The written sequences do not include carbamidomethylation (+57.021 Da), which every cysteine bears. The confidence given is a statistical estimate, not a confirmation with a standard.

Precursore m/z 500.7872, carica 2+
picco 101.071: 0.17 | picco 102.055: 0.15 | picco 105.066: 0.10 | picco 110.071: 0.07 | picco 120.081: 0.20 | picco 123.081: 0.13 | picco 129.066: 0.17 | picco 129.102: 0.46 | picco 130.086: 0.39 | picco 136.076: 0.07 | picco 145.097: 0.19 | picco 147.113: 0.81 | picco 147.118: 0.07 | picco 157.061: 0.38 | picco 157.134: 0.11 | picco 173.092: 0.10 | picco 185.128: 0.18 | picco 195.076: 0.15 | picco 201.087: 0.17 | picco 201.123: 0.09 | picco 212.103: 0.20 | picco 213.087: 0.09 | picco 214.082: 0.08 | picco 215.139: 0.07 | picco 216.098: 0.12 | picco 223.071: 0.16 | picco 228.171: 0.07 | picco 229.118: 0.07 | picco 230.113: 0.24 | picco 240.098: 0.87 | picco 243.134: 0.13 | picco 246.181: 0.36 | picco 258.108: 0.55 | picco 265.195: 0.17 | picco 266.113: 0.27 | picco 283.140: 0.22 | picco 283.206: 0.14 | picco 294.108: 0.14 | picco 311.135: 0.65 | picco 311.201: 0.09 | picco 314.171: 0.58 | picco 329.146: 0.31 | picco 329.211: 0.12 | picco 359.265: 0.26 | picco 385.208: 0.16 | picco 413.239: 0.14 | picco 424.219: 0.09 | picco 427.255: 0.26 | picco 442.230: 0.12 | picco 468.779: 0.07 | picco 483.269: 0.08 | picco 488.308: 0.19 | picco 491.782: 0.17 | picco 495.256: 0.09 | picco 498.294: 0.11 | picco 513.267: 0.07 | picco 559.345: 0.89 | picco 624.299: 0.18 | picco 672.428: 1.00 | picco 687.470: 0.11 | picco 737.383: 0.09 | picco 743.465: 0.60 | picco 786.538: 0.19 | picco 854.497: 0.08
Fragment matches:
101.071,immonium Q
102.055,immonium E
129.066,a1
129.102,y1-18
130.086,y1-17
145.097,int TA-28
147.113,y1
157.061,b1
157.134,int AL-28
173.092,int TA
185.128,int AL
201.087,int AE
215.139,int EL-28
228.171,y2-18
230.113,a2
240.098,b2-18
243.134,int EL
246.181,y2
258.108,b2
311.135,b3-18
314.171,int LAE
329.146,b3
359.265,y3
385.208,int ALAE
413.239,int AELV
424.219,b4-18
427.255,int LAEL
442.230,b4
488.308,y4
491.782,p-18^2
495.256,b5-18
513.267,b5
559.345,y5
624.299,b6-18
672.428,y6
737.383,b7-18
743.465,y7
Sequences that fit:
  (fo)-QTALAELVK (0.75)
  QT(fo)ALAELVK (0.10)
Protein: Albumin (Alb, P07724)
Position in protein: 550-558
Organism: Mus musculus

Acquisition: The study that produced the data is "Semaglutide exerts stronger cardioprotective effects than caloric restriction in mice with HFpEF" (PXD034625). The sample material stems from Mus musculus. Sample details: material: blood plasma. Digestion: trypsin. Fragmentation by HCD.